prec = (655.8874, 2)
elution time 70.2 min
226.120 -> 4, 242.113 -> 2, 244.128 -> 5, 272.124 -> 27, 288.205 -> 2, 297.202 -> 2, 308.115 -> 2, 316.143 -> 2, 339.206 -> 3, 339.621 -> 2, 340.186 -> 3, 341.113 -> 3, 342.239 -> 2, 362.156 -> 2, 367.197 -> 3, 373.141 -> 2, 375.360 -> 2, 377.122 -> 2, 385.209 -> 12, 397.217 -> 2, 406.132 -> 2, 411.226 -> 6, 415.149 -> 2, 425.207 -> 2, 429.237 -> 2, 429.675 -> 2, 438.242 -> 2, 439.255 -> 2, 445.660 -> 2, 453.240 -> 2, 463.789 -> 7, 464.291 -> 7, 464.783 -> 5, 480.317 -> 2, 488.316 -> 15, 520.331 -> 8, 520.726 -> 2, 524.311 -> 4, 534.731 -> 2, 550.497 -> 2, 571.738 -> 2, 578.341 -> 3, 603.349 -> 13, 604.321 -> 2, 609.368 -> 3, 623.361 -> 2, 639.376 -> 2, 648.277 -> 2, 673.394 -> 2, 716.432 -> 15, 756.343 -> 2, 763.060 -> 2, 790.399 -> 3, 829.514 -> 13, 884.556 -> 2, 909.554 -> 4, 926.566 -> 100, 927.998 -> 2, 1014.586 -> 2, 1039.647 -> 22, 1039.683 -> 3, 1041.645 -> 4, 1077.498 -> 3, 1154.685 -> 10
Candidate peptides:
  [Carbamidomethyl]-VDLPLIDSLIR, 85%
Mods: carbamidomethylation on the N-terminus
Chemical formula: C59H103N15O18
Calculated mass: 1309.7606 Da
Organism: Homo sapiens
Precursor neutral mass: 1309.760 Da
Order taken from the database: S8-L9, I10-R11
Peak annotations:
- 288.205: y2
- 488.316: y4
- 603.349: y5
- 716.432: y6
- 829.514: y7
- 926.566: y8
- 463.789: y8(2+)
- 1039.647: y9
- 520.331: y9(2+)
- 1154.685: y10
- 272.124: b2
- 385.209: b3
- 909.554: y8-NH3
- 367.197: b3-H2O
- 244.128: a2
- 429.237: internal LIDS
- 439.255: internal DLPL
- 639.376: internal PLIDSL
- 464.291: y8(2+)+i

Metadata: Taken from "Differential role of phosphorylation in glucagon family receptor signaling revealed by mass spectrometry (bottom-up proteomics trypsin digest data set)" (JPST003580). Origin (species): Homo sapiens. FreeStyle 293-F lysates; anti-FLAG (or streptavidin) enrichment on AssayMap Bravo; reduction, alkylation, trypsin/Lys-C digest; nanoElute C18 80 min gradient on timsTOF Pro, DDA-PASEF and DIA-PASEF; Mascot search and Skyline quantification. Sample details: strain: FreeStyle 293-F; material: cells; treatment: vehicle (DMSO); time: 10 min. The proteins had been digested by trypsin.